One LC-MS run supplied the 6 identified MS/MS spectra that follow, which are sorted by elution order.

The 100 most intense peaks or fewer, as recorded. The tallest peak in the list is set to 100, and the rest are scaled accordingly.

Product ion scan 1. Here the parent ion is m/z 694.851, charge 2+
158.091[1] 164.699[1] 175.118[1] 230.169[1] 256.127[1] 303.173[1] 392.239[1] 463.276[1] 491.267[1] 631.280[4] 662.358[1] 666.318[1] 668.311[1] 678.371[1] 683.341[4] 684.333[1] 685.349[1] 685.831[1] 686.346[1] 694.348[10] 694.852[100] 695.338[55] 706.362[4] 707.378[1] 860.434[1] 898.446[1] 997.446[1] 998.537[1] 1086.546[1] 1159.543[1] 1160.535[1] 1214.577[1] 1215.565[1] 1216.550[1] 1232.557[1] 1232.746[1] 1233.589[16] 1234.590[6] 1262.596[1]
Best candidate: [+304.2071]-SAGGEPGPEAGR 90%
Explained peaks: y1-NH3 = 158.09, y1 = 175.12, y3 = 303.17, b1 = 392.24, b2 = 463.28, y7-NH3 = 666.32, a5 = 678.37, y7 = 683.34, p-NH3++ = 686.35, p++ = 694.85, b5 = 706.36, b7 = 860.43, y11 = 997.45, b9 = 1086.55, b11 = 1214.58

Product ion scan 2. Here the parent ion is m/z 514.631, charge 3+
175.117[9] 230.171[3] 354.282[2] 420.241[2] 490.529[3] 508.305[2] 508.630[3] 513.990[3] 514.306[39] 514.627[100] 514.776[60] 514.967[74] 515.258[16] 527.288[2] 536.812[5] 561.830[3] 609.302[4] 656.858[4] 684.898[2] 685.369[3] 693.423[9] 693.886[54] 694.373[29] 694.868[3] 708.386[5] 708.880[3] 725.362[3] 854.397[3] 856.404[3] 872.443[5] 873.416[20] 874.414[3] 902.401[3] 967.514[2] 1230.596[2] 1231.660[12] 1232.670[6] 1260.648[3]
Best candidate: [+304.2071]-DK[+304.2071]YGPPTR 90%
Explained peaks: y1 = 175.12, b1 = 420.24, b3++ = 508.31, p-H2O+++ = 508.63, y5 = 527.29, b4++ = 536.81, y7++ = 561.83

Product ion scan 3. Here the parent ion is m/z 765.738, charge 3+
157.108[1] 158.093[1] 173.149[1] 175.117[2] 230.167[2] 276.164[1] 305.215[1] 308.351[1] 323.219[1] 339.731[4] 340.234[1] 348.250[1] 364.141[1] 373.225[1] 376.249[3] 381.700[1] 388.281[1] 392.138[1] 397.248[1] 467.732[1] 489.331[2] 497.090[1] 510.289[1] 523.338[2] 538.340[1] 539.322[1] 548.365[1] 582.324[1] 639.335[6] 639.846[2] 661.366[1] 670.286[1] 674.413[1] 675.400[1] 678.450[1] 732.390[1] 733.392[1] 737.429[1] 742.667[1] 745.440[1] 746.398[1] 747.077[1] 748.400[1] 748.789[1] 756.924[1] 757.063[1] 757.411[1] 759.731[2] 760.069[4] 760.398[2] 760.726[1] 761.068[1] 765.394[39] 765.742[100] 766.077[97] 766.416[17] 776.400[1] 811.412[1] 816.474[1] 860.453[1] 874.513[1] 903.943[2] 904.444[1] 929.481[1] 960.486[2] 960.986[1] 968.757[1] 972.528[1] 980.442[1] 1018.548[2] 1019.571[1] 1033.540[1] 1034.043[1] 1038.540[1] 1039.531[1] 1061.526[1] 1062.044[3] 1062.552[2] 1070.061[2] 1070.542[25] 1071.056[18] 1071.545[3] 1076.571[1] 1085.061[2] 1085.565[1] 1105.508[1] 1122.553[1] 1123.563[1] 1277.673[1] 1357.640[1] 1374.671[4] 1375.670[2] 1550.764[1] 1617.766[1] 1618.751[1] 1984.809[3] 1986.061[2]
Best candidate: [+304.2071]-ALGQAASDNSGPEDAK[+304.2071]R 99%
Explained peaks: y1-H2O = 157.11, y1-NH3 = 158.09, y1 = 175.12, whole tag = 305.22, y3++ = 339.73, y3++ isotope = 340.23, a1 = 348.25, b1 = 376.25, y4++ = 397.25, b2 = 489.33, y6++ = 510.29, y8++ = 582.32, y9++ = 639.34, b4 = 674.41, y3 = 678.45, b5 = 745.44, p-H2O+++ = 759.73, p-NH3+++ = 760.07, p-NH3+++ isotope = 760.40, p-NH3+++ 2nd isotope = 760.73, p-NH3+++ 3rd isotope = 761.07, p+++ = 765.74, p+++ isotope = 766.08, p+++ 2nd isotope = 766.42, y13++ = 811.41, b6 = 816.47, y15++ = 903.94, y15++ isotope = 904.44, y16++ = 960.49, y16++ isotope = 960.99, b8 = 1018.55, y6 = 1019.57, y9 = 1277.67, y10-H2O = 1374.67, y10-H2O isotope = 1375.67, y12 = 1550.76, b14 = 1617.77

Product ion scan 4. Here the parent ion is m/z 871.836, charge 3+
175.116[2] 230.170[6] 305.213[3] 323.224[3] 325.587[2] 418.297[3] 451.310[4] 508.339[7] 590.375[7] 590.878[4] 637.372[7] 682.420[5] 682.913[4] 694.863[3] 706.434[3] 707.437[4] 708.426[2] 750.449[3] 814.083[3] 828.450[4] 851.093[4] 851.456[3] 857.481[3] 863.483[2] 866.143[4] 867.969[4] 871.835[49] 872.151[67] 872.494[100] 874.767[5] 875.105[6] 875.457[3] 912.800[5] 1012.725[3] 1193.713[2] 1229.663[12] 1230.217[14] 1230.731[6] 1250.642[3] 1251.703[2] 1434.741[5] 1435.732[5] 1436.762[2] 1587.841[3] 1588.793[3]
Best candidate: [+304.2071]-LLSK[+304.2071]EPSPPIDEVINTPR 90%
Explained peaks: y1 = 175.12, whole tag = 305.21, b1 = 418.30, b5++ = 590.38, b5++ isotope = 590.88, b7++ = 682.42, y7 = 828.45, p-NH3+++ = 866.14, p+++ = 871.84, y11 = 1250.64, y13 = 1434.74, y13 isotope = 1435.73

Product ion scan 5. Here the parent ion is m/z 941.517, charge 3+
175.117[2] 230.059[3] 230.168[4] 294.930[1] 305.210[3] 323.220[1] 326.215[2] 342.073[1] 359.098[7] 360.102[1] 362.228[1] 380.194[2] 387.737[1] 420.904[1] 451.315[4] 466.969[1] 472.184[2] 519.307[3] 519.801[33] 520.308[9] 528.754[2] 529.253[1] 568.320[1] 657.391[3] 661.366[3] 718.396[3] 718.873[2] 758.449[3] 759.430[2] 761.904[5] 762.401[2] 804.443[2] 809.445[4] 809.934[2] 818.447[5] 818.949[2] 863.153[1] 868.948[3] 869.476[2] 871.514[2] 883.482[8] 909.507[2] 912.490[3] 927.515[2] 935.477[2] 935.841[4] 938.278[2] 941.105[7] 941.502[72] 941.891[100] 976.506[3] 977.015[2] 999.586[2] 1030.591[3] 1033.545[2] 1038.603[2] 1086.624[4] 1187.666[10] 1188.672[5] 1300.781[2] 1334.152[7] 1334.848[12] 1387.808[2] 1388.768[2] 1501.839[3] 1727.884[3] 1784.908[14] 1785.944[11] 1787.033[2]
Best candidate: [+304.2071]-GK[+304.2071]EDPWNSITSGALTGAVLAAR 90%
Explained peaks: y1 = 175.12, whole tag = 305.21, b1 = 362.23, b4++ = 519.80, b5++ = 568.32, y7 = 657.39, b6++ = 661.37, b7++ = 718.40, y8 = 758.45, b8++ = 761.90, b8++ isotope = 762.40, b9-H2O++ = 809.45, b9-NH3++ = 809.93, b9++ = 818.45, b9++ isotope = 818.95, y9 = 871.51, b11++ = 912.49, p-NH3+++ = 935.84, b13++ = 976.51, b13++ isotope = 977.02, y11 = 999.59, b4 = 1038.60, y12 = 1086.62, y13 = 1187.67, y13 isotope = 1188.67, y15 = 1387.81, y16 = 1501.84

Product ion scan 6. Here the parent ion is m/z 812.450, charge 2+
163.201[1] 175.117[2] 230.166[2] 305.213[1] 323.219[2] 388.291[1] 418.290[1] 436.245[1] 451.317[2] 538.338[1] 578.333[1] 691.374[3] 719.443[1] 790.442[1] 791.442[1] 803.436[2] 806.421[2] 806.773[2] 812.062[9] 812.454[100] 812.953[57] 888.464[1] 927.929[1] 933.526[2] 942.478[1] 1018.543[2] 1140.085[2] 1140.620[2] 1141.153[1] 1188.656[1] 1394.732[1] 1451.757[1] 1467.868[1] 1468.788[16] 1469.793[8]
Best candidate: [+304.2071]-MGLLVDLTNTSR 90%
Explained peaks: y1 = 175.12, whole tag = 305.21, b1 = 436.25, y6 = 691.37, b4 = 719.44, p-H2O++ = 803.44, p++ = 812.45, p++ isotope = 812.95, b6 = 933.53, y9 = 1018.54, y11 = 1188.66

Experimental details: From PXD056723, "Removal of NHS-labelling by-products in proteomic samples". The study covers Homo sapiens and Bos taurus. Digestion was done with trypsin. Fragmentation was carried out by HCD, with Orbitrap Ascend as the instrument.